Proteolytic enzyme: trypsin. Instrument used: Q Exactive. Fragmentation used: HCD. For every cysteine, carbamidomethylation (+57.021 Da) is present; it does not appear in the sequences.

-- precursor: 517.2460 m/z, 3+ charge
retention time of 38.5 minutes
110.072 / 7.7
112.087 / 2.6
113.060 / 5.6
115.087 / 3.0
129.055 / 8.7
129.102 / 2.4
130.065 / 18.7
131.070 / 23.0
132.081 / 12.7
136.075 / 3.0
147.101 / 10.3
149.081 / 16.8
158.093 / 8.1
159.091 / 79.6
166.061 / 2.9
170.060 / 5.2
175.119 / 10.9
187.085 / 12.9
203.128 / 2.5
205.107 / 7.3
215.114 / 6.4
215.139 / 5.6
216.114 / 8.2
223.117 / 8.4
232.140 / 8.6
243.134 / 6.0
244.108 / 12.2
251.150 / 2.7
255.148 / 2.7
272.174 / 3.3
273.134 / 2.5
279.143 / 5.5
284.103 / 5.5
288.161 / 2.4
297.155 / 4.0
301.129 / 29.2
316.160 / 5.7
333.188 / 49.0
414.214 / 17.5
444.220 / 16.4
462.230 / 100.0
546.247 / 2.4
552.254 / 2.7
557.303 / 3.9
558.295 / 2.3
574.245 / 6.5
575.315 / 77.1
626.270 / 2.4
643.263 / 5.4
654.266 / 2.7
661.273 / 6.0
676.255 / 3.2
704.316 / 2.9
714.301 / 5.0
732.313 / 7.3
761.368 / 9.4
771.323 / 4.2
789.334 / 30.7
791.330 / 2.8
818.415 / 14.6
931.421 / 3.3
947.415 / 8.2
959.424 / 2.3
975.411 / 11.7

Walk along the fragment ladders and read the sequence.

With m/z 517.2460 and charge 3+, the precursor has a neutral mass of 1548.716 Da.

Series: y; read from: C-terminus; start: water plus a proton (19.018):
y1 175.119: +156.101 = R
y2 232.140: +57.021 = G
y3 333.188: +101.048 = T
y4 462.230: +129.042 = E
y5 575.315: +113.085 = L/I
y7 818.415: +243.100 = a gap consistent with D + Q, or E + N, or G + W
What is left from the last y ion to MH+: 731.31 = a gap (residues unknown)

b ladder, starting at 1.007 for a proton, read from the N-terminus:
b2 301.129: +300.122 = a gap consistent with H + Y, or N + W
b3 414.214: +113.085 = L/I
b4 574.245: +160.031 = C(+57.02)
b5 661.273: +87.028 = S
b6 732.313: +71.040 = A
b7 789.334: +57.021 = G
b8 975.411: +186.077 = W

Result: <300.122>LCSAGWLETGR, incomplete where a mass is shown. Leu and Ile weigh the same, so both are written L.

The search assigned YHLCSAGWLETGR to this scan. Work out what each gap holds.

The gap of 300.122 is YH, calculated 300.122.
Peptide mass: 1548.714 Da (calculated).

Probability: 99%
Peaks accounted for: immonium H at 110.072, immonium R-NH3 at 112.087, immonium Y at 136.075, y1-NH3 at 158.093, immonium W at 159.091, y1 at 175.119, y2-NH3 at 215.114, int. LE-CO at 215.139, int. GW-CO at 216.114, y2 at 232.140, int. LE at 243.134, int. GW at 244.108, int. HL at 251.150, a2 at 273.134, y5^2 at 288.161, b2 at 301.129, y3-NH3 at 316.160, y3 at 333.188, b3 at 414.214, y4-H2O at 444.220, y4 at 462.230, a4 at 546.247, y5-H2O at 557.303, b4 at 574.245, y5 at 575.315, b5-H2O at 643.263, b5 at 661.273, a6 at 704.316, b6-H2O at 714.301, b6 at 732.313, b7-H2O at 771.323, b7 at 789.334, y7 at 818.415, a8 at 947.415, b8 at 975.411